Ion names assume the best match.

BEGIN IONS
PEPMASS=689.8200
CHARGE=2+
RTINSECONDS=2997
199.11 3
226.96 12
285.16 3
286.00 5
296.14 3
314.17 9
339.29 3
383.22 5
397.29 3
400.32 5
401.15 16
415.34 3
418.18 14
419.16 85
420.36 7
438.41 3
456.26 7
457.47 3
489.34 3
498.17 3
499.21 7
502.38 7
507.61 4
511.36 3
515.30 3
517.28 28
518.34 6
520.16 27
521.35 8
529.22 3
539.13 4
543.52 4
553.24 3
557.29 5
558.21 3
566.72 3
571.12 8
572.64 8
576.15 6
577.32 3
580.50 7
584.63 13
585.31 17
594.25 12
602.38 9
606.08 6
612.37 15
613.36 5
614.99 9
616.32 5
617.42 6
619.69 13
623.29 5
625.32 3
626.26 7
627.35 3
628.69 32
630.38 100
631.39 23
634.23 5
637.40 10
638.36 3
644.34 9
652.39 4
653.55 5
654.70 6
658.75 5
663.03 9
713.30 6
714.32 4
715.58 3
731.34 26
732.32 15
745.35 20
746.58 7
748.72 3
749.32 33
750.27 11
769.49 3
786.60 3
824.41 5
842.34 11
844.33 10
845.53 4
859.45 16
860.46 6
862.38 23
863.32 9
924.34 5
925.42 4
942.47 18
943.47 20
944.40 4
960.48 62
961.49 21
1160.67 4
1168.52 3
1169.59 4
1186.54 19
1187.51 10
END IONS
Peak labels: y4+ at 419.16, y5+ at 520.16, y6+ at 634.23, y7+ at 749.32, y8+ at 862.38, y9+ at 961.49, b4+ at 418.18, b5+ at 517.28, b6+ at 630.38, b7+ at 745.35, b8+ at 859.45, b9+ at 960.48, b11+ at 1186.54, y6-H2O+ at 616.32, y7-H2O+ at 731.34, y8-H2O+ at 844.33, b3-H2O+ at 285.16, b5-H2O+ at 499.21, b6-H2O+ at 612.37, b8-NH3+ at 842.34, b9-H2O+ at 942.47, b11-H2O+ at 1168.52, b11-NH3+ at 1169.59, a5+ at 489.34, a6+ at 602.38, b4-NH3+ or y4-H2O+ at 401.15, b12++ or y12-H2O++ at 637.40, b9-NH3+ or y9-H2O+ at 943.47, y4+ iso1 at 420.36, b5+ iso1 at 518.34, y5+ iso1 at 521.35, b6+ iso1 at 631.39, y7+ iso1 at 750.27, b8+ iso1 at 860.46, y8+ iso1 at 863.32
Sequence: SSKDVIDNTPESS - 0.99
Calculated monoisotopic mass: 1377.6260 Da | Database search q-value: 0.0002 | Protein: V-type proton ATPase subunit B (vma2, P31411) | Location: 491-503 | Organism: Schizosaccharomyces pombe | Observed mass: 1377.625 Da | Residues the ladder does not order: S1-D4, P10-E11

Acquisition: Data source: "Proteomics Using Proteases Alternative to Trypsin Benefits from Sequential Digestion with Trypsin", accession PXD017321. Material from Schizosaccharomyces pombe OY26 was analysed. Sample details: strain: oy26; material: whole cell lysate; extract: in-gel digest with GluC. Proteins were digested with Glu-C. MS/MS on LTQ Orbitrap Elite, fragmentation by CID. Fragment tolerance: 0.5 m/z.